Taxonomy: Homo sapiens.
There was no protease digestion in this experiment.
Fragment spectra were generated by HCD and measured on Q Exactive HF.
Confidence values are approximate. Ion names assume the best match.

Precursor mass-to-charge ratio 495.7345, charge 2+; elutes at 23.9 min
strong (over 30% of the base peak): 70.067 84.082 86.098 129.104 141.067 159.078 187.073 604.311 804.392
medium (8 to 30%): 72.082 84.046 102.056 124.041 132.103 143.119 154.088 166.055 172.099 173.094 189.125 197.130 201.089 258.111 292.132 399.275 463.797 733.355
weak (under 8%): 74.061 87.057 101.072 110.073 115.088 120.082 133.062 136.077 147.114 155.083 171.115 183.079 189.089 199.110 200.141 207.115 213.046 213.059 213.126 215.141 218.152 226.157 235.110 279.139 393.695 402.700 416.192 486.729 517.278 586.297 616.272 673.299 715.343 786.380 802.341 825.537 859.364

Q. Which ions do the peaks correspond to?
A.
  132.103 y1 +L
  189.125 y2 +G
  517.278 y5 +RGD
  604.311 y6 +S
  733.355 y7 +E
  804.392 y8 +A
  402.700 y8^2
  187.073 b2 +GE
  258.111 b3 +A
  802.341 b8
  859.364 b9 +G
  171.115 y2-18
  586.297 y6-18
  715.343 y7-18
  786.380 y8-18
  393.695 y8-18^2
  159.078 a2
  486.729 precursor-18^2
  173.094 EA-28 internal
  183.079 EA-18 internal
  201.089 EA internal
  416.192 SRGD internal
  84.046 imm. E-18
  86.098 imm. L/I
  102.056 imm. E

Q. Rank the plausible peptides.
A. GEAESRGDGL (prob. 0.99)

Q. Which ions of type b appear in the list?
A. b2, b3, b8 and b9.

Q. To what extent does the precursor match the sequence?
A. A theoretical m/z of 495.7280 puts the error at +13.2 ppm.

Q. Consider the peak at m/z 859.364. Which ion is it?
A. It is b9 at m/z 859.364: the first 9 residues (GEAESRGDG), charge 1+.

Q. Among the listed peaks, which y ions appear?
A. y1, y2, y5, y6, y7 and y8.